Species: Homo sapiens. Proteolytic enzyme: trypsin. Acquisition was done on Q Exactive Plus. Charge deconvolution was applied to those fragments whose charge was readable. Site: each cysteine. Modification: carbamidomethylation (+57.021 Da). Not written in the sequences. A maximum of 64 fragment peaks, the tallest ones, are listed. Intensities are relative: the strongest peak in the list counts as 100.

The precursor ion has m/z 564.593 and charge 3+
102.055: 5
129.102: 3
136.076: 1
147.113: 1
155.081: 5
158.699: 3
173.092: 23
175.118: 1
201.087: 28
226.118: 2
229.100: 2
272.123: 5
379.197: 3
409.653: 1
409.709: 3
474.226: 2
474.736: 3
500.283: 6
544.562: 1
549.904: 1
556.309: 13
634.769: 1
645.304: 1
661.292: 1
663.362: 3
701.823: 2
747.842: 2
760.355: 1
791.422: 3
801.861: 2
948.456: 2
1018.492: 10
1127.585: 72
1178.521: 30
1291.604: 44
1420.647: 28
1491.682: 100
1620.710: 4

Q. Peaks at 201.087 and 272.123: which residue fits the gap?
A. A residue mass of 71.037, that of alanine (A), matches the observed gap of 71.036.

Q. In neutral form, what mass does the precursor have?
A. Neutral mass = 3 × (m/z − 1.00728) = 1690.757 Da.

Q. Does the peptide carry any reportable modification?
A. No modifications to list.

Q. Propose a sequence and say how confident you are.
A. AEAELCAEAEETRGR
Estimated confidence: 99%

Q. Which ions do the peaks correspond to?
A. {"imm E": 102.055, "a2": 173.092, "y1": 175.118, "b2": 201.087, "b3": 272.123, "y7^2": 409.709, "y8^2": 474.226, "y12-18^2": 701.823, "y14-18^2": 801.861, "y9": 1018.492, "y10": 1178.521, "y11": 1291.604, "y12": 1420.647, "y13": 1491.682, "y14": 1620.710}

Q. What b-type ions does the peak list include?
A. b2 and b3.